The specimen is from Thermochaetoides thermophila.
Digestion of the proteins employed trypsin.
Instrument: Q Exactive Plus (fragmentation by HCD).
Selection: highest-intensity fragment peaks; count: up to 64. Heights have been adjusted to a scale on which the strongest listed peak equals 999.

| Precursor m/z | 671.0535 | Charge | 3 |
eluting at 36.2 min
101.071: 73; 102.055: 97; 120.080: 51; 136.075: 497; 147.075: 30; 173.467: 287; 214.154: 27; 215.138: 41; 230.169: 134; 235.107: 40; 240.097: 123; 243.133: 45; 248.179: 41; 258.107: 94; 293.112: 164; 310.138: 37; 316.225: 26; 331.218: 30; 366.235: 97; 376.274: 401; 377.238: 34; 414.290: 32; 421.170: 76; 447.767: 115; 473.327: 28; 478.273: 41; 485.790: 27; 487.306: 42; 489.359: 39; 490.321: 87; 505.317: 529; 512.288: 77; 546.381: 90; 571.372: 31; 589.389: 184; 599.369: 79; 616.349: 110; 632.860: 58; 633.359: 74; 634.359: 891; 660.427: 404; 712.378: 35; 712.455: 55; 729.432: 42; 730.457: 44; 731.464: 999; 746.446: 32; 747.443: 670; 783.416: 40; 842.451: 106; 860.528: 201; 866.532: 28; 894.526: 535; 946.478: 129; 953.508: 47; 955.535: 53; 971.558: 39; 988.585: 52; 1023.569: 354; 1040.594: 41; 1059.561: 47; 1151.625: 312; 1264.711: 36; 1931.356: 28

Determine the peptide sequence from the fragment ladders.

Precursor record: m/z 671.0535 | charge 3+ | neutral mass 2010.139 Da.

Reading from the C-terminal end, the y series starts at water plus a proton (19.018):
y1 376.274: +357.256 = K(+229.16)
y2 505.317: +129.043 = E
y3 634.359: +129.042 = E
y4 747.443: +113.084 = L/I
y5 860.528: +113.085 = L/I
y6 988.585: +128.057 = Q
Last y ion to whole peptide (MH+): 1022.56 = a gap (residues unknown)

b series, read from the N-terminus, beginning at a proton (1.007):
b1 377.238: +376.231 = F with the terminal +229.16
b2 490.321: +113.083 = L/I
b3 589.389: +99.068 = V
b4 660.427: +71.038 = A
b5 731.464: +71.037 = A
b6 894.526: +163.062 = Y
b7 1023.569: +129.043 = E
b8 1151.625: +128.056 = Q
b9 1264.711: +113.086 = L/I

Matched to (tmt)-FLVAAYEQLLEEK(tmt), 2010.144 Da calc. Caveat: nothing in these steps tells L from I.

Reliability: confident
Fragment assignments:
101.071: imm. Q
102.055: imm. E
120.080: imm. F
136.075: imm. Y
215.138: internal LE-CO
230.169: whole tag
235.107: internal AY
240.097: internal EQ-H2O
243.133: internal LE
258.107: internal EQ
293.112: internal YE
376.274: y1
377.238: b1
421.170: internal YEQ
485.790: y6-H2O++
487.306: y2-H2O
490.321: b2
505.317: y2
589.389: b3
616.349: y3-H2O
634.359: y3
660.427: b4
729.432: y4-H2O
731.464: b5
747.443: y4
860.528: y5
866.532: a6
894.526: b6
971.558: y6-NH3
988.585: y6
1023.569: b7
1151.625: b8
1264.711: b9